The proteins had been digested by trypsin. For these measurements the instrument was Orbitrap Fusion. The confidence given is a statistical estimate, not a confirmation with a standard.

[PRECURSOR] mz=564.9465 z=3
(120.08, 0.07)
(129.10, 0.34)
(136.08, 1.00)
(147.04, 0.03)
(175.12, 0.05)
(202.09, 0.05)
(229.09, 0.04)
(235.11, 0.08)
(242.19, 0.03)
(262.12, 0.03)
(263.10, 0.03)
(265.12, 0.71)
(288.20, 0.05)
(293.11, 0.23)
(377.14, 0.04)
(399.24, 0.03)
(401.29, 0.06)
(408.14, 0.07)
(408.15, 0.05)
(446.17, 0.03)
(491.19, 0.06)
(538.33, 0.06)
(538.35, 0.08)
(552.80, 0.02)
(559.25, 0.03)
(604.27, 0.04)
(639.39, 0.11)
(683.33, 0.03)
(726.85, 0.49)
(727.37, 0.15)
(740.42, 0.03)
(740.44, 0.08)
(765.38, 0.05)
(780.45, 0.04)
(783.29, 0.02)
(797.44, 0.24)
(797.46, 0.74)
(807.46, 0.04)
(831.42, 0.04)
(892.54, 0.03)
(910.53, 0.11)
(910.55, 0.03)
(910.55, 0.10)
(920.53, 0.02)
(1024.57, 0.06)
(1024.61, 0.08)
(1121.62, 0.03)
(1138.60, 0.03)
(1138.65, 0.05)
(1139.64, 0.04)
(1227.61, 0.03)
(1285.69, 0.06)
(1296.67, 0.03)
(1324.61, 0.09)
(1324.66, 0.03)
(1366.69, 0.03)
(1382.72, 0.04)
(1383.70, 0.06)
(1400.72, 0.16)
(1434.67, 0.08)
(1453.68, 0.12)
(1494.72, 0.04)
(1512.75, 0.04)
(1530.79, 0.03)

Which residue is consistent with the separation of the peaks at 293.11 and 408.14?
gap=115.03; residue=aspartate (D); residue mass=115.03

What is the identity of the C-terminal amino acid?
The residue is arginine (R).

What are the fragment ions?
136.08 [Imm-Y], 797.46 [y7], 265.12 [a2], 293.11 [b2], 1400.72 [y12], 639.39 [y5], 740.44 [y6], 1024.61 [y9], 538.35 [y4], 120.08 [Imm-F], 408.14 [b3], 1285.69 [y11], 491.19 [int. DFNN], 401.29 [y3], 1383.70 [y12-NH3], 288.20 [y2], 175.12 [y1], 765.38 [y13²⁺], 1138.65 [y10], 377.14 [int. DFN], 1512.75 [y13-NH3], 1382.72 [y12-H2O], 780.45 [y7-NH3], 229.09 [int. NN], 1121.62 [y10-NH3], 262.12 [int. FN], 910.55 [y8], 399.24 [y7²⁺], 892.54 [y8-H2O], 783.29 [b6]

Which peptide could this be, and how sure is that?
YEDFNNLGTTHLLR
ID confidence: 0.99

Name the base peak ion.
Identity of m/z 136.08: Imm-Y - the immonium ion of tyrosine.

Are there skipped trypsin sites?
Count: 0.

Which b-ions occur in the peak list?
b2, b3 and b6.